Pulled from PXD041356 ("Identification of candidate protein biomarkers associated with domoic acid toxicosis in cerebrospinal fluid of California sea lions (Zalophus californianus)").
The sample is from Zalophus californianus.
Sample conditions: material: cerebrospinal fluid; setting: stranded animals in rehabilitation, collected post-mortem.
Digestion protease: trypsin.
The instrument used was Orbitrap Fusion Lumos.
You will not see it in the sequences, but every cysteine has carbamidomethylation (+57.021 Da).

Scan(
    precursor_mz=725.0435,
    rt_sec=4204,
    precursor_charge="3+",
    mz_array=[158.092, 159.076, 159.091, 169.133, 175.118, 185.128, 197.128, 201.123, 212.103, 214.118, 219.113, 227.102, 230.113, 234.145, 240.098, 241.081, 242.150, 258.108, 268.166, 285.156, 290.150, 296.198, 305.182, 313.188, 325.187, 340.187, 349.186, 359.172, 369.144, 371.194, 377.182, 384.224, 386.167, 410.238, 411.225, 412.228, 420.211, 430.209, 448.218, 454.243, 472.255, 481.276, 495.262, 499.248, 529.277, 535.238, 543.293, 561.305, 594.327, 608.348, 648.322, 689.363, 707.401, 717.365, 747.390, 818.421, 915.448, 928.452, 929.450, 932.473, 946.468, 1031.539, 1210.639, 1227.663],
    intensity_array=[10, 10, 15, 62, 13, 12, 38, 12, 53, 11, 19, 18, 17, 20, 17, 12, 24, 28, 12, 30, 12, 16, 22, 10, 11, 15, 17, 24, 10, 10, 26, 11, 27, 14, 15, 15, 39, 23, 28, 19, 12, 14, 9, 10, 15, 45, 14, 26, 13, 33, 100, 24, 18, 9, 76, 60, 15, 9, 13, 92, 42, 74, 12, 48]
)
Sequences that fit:
- ASAFALQEQPVVNAVIDDASK (prob. 0.99)
Precursor error: +1.1 ppm
Share of listed intensity explained: 82%
Backbone bonds with an ion: 16 of 20
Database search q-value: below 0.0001
Organism: Zalophus californianus
Observed mass: 2172.109 Da
Labelled peaks: 648.322 (y6); 932.473 (y9); 747.390 (y7); 1031.539 (y10); 169.133 (PV-CO internal); 818.421 (y8); 212.103 (b3-H2O); 1227.663 (y12); 535.238 (y5); 946.468 (b9); 420.211 (y4); 197.128 (PV internal); 285.156 (VNA internal); 258.108 (QE internal); 448.218 (b5); 386.167 (QEQ internal); 377.182 (b4); 561.305 (b6); 359.172 (b4-H2O); 689.363 (b7); 242.150 (LQ internal); 430.209 (b5-H2O); 305.182 (y3); 234.145 (y2); 219.113 (AF internal); 349.186 (a4); 240.098 (QE-H2O internal); 230.113 (b3); 296.198 (PVV internal); 915.448 (y9-NH3); 481.276 (PVVNA internal); 543.293 (b6-H2O); 410.238 (PVVN internal); 929.450 (b9-NH3); 185.128 (AL internal); 1210.639 (y12-NH3); 290.150 (AFA internal); 214.118 (VN internal); 325.187 (QPV internal); 384.224 (VVNA internal); 313.188 (ALQ internal); 371.194 (LQE internal); 159.076 (b2); 928.452 (b9-H2O)